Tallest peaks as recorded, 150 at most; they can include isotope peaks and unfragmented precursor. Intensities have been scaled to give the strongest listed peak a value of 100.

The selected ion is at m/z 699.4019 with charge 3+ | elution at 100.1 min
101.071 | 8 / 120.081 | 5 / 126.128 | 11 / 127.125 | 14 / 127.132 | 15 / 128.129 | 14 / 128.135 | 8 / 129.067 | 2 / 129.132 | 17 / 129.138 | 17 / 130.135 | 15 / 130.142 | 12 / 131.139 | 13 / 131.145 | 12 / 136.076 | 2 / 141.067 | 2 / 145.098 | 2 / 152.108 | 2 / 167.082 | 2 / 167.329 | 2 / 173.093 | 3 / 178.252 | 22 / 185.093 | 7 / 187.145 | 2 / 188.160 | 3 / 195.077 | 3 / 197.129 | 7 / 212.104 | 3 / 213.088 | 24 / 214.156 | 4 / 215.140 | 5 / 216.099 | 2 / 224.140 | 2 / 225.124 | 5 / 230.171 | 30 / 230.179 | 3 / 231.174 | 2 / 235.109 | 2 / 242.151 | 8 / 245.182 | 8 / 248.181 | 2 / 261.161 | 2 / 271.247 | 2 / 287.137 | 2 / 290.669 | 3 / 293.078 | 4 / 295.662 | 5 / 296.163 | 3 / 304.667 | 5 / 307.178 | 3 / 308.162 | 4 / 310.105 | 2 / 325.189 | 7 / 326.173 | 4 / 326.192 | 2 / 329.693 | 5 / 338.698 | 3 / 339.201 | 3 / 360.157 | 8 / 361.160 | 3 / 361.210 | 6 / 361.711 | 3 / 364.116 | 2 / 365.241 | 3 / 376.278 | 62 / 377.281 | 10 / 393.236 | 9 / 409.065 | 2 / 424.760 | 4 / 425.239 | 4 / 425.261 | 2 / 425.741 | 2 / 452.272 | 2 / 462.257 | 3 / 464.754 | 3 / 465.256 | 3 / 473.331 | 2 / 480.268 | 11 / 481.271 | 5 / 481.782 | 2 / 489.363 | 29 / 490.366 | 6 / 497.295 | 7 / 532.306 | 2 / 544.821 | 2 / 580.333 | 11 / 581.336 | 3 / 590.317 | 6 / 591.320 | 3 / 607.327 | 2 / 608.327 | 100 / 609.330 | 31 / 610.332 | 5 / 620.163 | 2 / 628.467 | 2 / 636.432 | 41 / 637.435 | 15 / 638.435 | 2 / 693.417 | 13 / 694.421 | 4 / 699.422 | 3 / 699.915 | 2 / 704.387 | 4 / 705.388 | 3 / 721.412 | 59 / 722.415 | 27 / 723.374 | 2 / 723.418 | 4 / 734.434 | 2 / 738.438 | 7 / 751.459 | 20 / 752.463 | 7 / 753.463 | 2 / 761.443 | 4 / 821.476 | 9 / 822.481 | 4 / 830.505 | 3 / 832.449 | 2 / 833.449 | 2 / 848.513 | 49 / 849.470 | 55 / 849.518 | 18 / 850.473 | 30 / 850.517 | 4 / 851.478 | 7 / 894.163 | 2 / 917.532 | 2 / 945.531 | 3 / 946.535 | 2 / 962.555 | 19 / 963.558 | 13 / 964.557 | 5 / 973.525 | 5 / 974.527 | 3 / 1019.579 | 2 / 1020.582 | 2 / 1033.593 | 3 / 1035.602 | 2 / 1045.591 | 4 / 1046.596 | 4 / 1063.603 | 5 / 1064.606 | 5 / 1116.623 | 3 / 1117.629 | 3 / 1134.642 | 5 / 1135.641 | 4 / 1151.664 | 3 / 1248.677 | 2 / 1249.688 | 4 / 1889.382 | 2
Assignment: [+229.1629]-YSQIQLTANPDFIK[+229.1629]
Confidence in the match: 0.99
Modified residues: a TMT 6/10/11-plex tag on the N-terminus and a TMT 6/10/11-plex tag on K14
Formula: C91[13C]8H156N20[15N]2O27
Error: +5.7 ppm
Matched intensity: 85%
Backbone bonds with an ion: 13 of 13
Observed mass: 2095.184 Da
Residues the ladder does not order: none
Marked peaks:
| m/z | ion |
|---|---|
| 101.07 | immonium Q |
| 120.08 | immonium F |
| 126.13 | reporter |
| 127.13 | reporter |
| 127.13 | reporter |
| 128.13 | reporter |
| 128.14 | reporter |
| 129.13 | reporter |
| 129.14 | reporter |
| 130.14 | reporter |
| 130.14 | reporter |
| 131.14 | reporter |
| 131.15 | reporter |
| 136.08 | immonium Y |
| 145.10 | internal TA-CO |
| 173.09 | internal TA |
| 185.09 | internal PD-CO |
| 187.15 | internal LT-CO |
| 197.13 | internal LT-H2O |
| 212.10 | internal NP |
| 213.09 | internal PD |
| 214.16 | internal QI-CO |
| 215.14 | internal LT |
| 216.10 | internal SQ |
| 230.17 | cleaved tag |
| 231.17 | cleaved tag M+1 |
| 242.15 | internal QI |
| 245.18 | y2++ |
| 261.16 | internal FI |
| 287.14 | internal TAN |
| 360.16 | internal PDF |
| 361.16 | internal PDF M+1 |
| 365.24 | a1 |
| 376.28 | y1 |
| 377.28 | y1 M+1 |
| 393.24 | b1 |
| 424.76 | y5++ |
| 425.26 | y5++ M+1 |
| 452.27 | a2 |
| 462.26 | b2-H2O |
| 480.27 | b2 |
| 481.27 | b2 M+1 |
| 481.78 | y6++ |
| 489.36 | y2 |
| 490.37 | y2 M+1 |
| 580.33 | a3 |
| 581.34 | a3 M+1 |
| 590.32 | b3-H2O |
| 591.32 | b3-H2O M+1 |
| 608.33 | b3 |
| 609.33 | b3 M+1 |
| 610.33 | b3 M+2 |
| 636.43 | y3 |
| 637.44 | y3 M+1 |
| 638.44 | y3 M+2 |
| 693.42 | a4 |
| 694.42 | a4 M+1 |
| 704.39 | b4-NH3 |
| 705.39 | b4-NH3 M+1 |
| 721.41 | b4 |
| 722.42 | b4 M+1 |
| 723.42 | b4 M+2 |
| 734.43 | y4-NH3 |
| 751.46 | y4 |
| 752.46 | y4 M+1 |
| 753.46 | y4 M+2 |
| 821.48 | a5 |
| 822.48 | a5 M+1 |
| 830.51 | y5-H2O |
| 832.45 | b5-NH3 |
| 833.45 | b5-NH3 M+1 |
| 848.51 | y5 |
| 849.47 | b5 |
| 849.52 | y5 M+1 |
| 850.47 | b5 M+1 |
| 850.52 | y5 M+2 |
| 851.48 | b5 M+2 |
| 945.53 | b6-NH3 |
| 946.54 | b6-NH3 M+1 |
| 962.56 | b6 |
| 963.56 | b6 M+1 |
| 964.56 | b6 M+2 |
| 1033.59 | y7 |
| 1045.59 | b7-H2O |
| 1046.60 | b7-H2O M+1 |
| 1063.60 | b7 |
| 1064.61 | b7 M+1 |
| 1116.62 | b8-H2O |
| 1117.63 | b8-H2O M+1 |
| 1134.64 | b8 |
| 1135.64 | b8 M+1 |
| 1248.68 | b9 |

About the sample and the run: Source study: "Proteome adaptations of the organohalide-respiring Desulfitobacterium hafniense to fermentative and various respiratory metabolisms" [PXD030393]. Sampled organism(s): Desulfitobacterium hafniense DCB-2. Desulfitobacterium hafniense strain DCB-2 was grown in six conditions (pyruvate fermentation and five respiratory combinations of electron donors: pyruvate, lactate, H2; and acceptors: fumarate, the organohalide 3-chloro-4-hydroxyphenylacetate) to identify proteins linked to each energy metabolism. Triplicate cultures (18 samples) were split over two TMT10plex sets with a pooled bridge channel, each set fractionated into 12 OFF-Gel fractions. Sample conditions: strain: DCB-2; material: cells; extract: OFF-Gel peptide fraction; fraction: 05. Enzymatic digestion was performed using trypsin. Instrument = Orbitrap Fusion Lumos; fragmentation = HCD.